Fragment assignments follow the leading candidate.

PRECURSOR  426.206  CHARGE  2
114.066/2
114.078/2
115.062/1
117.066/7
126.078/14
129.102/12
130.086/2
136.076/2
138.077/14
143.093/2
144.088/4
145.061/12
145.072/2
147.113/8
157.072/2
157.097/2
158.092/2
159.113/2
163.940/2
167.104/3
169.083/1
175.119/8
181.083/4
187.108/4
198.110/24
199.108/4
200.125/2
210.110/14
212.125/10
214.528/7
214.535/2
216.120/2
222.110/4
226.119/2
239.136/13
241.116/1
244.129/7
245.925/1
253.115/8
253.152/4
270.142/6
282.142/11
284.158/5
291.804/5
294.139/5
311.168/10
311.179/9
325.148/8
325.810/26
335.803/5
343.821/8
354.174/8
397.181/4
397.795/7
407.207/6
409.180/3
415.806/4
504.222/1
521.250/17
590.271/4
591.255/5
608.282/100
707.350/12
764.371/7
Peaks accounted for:
* 117.066 = a2
* 145.061 = b2
* 158.092 = y1-NH3
* 175.119 = y1
* 226.119 = b3-H2O
* 244.129 = b3
* 407.207 = y3
* 504.222 = y4-NH3
* 521.250 = y4
* 590.271 = y5-H2O
* 591.255 = y5-NH3
* 608.282 = y5
* 707.350 = y6
* 764.371 = y7
Peptide call: SGVSNTMR, probability 99%
Mods: none
Explained intensity: 38%
Cleavages seen: 6 of 7
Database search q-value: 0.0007
Protein match: Ssr1528 protein (ssr1528, P74769)
Measured neutral mass: 850.397 Da
Residues the ladder does not order: T6-M7

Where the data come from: The biological source of the sample is Synechocystis sp. PCC 6803. High-density culture, rhamnose induction 24 h, bead lysis, DDM solubilisation, anti-FLAG M2 co-IP, FLAG peptide elution; Lys-C/trypsin digestion, StageTip cleanup; EASY-nLC 1200 C18 36 min gradient, Q Exactive HF DDA top7 HCD. Sample details: strain: PCC 6803 wild type; material: cells; genotype: wild type carrying rhamnose-inducible FLAG-tagged protein plasmid; medium: CD medium, high-density cultivation; time: 24 h after rhamnose induction; extract: anti-FLAG co-immunoprecipitation eluate. The digestion used trypsin. Note that the instrument was Q Exactive HF. Note that fragments of known charge are reported as if singly charged.